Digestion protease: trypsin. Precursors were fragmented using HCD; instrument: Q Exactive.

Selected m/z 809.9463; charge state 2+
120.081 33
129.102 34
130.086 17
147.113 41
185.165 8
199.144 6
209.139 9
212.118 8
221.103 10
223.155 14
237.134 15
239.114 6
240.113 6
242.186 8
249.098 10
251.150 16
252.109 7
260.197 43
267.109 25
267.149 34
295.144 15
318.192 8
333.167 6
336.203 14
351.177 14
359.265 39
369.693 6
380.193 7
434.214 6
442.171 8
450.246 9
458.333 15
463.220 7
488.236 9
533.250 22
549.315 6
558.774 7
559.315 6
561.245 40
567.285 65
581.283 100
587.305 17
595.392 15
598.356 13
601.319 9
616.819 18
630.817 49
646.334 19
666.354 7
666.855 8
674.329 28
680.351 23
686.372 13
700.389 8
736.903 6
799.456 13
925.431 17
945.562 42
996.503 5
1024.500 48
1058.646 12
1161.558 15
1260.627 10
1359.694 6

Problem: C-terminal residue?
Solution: Lysine (K)

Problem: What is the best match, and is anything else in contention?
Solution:
1) FFEHIHNVHVVLK (prob. 99%)

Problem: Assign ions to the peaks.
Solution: F immonium 120.081; y1-H2O 129.102; y1-NH3 130.086; y1 147.113; internal VV 199.144; internal VH-CO 209.139; internal HI-CO 223.155; internal VH 237.134; internal EH-CO 239.114; y2-H2O 242.186; internal EH-H2O 249.098; internal HI 251.150; internal HN 252.109; y2 260.197; internal EH 267.109; a2 267.149; b2 295.144; internal VHV 336.203; internal HNV 351.177; y3 359.265; internal EHI 380.193; internal NVHV 450.246; y4 458.333; b7 2+ 463.220; internal HNVH 488.236; a4 533.250; b4 561.245; b9 2+ 581.283; y5 595.392; y10 2+ 598.356; b10 2+ 630.817; a5 646.334; b5 674.329; b11 2+ 680.351; b7 925.431; y8 945.562; a8 996.503; b8 1024.500; y9 1058.646; b9 1161.558; b10 1260.627; b11 1359.694